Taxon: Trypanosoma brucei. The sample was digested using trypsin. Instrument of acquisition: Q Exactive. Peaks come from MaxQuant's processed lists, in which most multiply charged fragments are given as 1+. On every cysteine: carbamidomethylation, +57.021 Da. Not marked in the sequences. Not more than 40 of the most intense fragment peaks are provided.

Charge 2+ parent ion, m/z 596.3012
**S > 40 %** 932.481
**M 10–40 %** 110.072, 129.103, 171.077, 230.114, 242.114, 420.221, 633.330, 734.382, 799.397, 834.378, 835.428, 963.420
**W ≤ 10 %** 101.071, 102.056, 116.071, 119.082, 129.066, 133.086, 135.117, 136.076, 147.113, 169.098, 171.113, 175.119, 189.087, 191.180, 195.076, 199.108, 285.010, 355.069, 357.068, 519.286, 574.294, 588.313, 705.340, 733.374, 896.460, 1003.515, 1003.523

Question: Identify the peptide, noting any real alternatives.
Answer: STAPTTNVSSAR (prob. 99%)

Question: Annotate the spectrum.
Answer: internal AP at 169.098, b(2)-18 at 171.077, internal PT-28 at 171.113, y(1) at 175.119, b(2) at 189.087, internal PT at 199.108, b(3)-18 at 242.114, y(4) at 420.221, y(5) at 519.286, y(6) at 633.330, y(7) at 734.382, y(8) at 835.428, y(9) at 932.481, y(10) at 1003.515